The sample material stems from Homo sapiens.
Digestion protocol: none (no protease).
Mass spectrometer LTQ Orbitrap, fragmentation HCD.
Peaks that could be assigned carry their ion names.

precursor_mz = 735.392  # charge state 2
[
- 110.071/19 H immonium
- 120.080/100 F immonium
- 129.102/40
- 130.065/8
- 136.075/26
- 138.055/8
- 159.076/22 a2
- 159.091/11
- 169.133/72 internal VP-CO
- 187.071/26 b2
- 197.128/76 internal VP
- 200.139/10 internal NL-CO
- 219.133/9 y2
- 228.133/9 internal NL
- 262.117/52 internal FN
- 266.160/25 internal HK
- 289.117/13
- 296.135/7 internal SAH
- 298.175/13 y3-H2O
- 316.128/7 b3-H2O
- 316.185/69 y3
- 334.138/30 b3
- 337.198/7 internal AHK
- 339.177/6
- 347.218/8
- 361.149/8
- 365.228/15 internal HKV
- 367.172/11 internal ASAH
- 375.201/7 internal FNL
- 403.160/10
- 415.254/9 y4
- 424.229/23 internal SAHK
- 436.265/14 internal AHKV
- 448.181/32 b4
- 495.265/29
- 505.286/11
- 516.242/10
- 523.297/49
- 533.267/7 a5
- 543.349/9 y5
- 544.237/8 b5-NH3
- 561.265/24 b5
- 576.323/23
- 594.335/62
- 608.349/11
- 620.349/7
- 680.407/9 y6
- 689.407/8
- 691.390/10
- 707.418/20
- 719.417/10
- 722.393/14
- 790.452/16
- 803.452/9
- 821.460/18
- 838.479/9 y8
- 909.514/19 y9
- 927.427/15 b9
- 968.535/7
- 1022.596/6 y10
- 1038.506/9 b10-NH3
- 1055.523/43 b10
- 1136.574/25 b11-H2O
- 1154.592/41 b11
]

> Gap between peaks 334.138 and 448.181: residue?
A difference of 114.043 is observed; it matches asparagine (N), residue mass 114.043.

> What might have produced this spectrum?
{"DAFNLASAHKVPVT": "very high"}

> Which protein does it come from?
Aminopeptidase N (ANPEP, P15144), residues 664 to 677.

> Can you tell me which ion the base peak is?
The m/z 120.080 peak is F immonium, meaning the immonium ion of phenylalanine.

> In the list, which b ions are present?
b2, b3, b4, b5, b9, b10 and b11.